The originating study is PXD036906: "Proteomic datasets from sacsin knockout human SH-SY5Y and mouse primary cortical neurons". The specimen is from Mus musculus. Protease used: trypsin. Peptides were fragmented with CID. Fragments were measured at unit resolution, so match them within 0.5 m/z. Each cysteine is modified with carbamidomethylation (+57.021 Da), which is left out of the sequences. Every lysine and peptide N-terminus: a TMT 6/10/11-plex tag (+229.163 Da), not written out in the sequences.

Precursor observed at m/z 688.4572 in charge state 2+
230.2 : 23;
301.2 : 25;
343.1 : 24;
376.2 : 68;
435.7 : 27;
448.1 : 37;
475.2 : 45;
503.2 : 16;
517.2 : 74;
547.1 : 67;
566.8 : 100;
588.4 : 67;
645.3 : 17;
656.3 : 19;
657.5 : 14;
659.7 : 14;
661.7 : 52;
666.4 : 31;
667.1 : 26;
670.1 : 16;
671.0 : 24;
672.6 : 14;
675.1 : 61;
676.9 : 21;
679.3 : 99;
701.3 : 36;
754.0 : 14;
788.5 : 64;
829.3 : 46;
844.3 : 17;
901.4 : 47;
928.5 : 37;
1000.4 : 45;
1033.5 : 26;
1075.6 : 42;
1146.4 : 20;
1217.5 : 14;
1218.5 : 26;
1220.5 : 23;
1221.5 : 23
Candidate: AFVQILVK
Est. probability: 99%
PTMs: only the fixed ones; Elemental formula: C61[13C]8H116N12[15N]2O14; Precursor mass error: -0.4 ppm; Share of listed intensity explained: 54%; Bonds covered: 7 of 7; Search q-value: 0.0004; Source protein: WD repeat and FYVE domain-containing protein 3 (Wdfy3, Q6VNB8); Precursor neutral mass: 1374.900 Da
Identified fragments:
230.2 : 23 "none";
301.2 : 25 "b1";
343.1 : 24 "none";
376.2 : 68 "y1";
435.7 : 27 "none";
448.1 : 37 "b2";
475.2 : 45 "y2";
503.2 : 16 "none";
517.2 : 74 "none";
547.1 : 67 "b3";
566.8 : 100 "none";
588.4 : 67 "y3";
645.3 : 17 "none";
656.3 : 19 "none";
657.5 : 14 "none";
659.7 : 14 "none";
661.7 : 52 "none";
666.4 : 31 "none";
667.1 : 26 "none";
670.1 : 16 "none";
671.0 : 24 "none";
672.6 : 14 "none";
675.1 : 61 "b4";
676.9 : 21 "none";
679.3 : 99 "precursor-H2O²⁺";
701.3 : 36 "y4";
754.0 : 14 "none";
788.5 : 64 "b5";
829.3 : 46 "y5";
844.3 : 17 "none";
901.4 : 47 "b6";
928.5 : 37 "y6";
1000.4 : 45 "b7";
1033.5 : 26 "none";
1075.6 : 42 "y7";
1146.4 : 20 "none";
1217.5 : 14 "none";
1218.5 : 26 "none";
1220.5 : 23 "none";
1221.5 : 23 "none"